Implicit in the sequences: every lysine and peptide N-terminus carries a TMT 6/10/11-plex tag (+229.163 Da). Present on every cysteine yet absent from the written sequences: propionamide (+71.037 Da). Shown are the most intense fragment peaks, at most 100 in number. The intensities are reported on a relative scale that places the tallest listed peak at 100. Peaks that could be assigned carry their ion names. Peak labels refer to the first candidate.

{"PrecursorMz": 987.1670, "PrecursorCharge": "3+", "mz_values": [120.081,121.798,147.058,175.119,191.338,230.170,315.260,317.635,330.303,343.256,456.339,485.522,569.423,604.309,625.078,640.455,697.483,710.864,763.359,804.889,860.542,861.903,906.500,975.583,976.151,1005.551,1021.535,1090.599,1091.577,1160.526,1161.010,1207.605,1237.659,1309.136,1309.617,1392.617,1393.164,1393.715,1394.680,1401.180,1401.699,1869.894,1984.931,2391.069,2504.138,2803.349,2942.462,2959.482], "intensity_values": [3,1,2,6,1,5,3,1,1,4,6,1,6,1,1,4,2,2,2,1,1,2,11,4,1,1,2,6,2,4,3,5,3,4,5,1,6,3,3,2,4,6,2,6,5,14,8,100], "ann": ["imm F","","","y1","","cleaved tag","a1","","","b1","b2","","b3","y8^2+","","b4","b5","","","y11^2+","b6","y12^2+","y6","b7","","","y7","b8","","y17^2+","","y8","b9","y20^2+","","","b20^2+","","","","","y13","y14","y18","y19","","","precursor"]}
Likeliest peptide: LLLAGYDDFNCNIWDAMKGDR, probability 0.99
Formula: C126[13C]8H205N31[15N]2O38S2; Monoisotopic mass: 2958.4774 Da; Intensity explained: 78%; Bonds covered: 14 of 20; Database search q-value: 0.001; Species: Mus musculus; Observed mass: 2958.479 Da; Residues the ladder does not order: C11-I13, A16-D20

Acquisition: Sample: Mus musculus. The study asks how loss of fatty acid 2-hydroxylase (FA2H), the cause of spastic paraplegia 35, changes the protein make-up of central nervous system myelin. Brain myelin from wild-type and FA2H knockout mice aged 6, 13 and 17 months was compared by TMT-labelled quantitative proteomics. Sample conditions: material: brain myelin; mixed conditions: wild type and FA2H knockout at 6, 13 and 17 months. Enzymatic digestion was performed using trypsin. The experiment used LTQ Orbitrap Velos as its mass spectrometer. These are deconvoluted peaks, so an ion of higher charge, the precursor included, can appear at its 1+ m/z.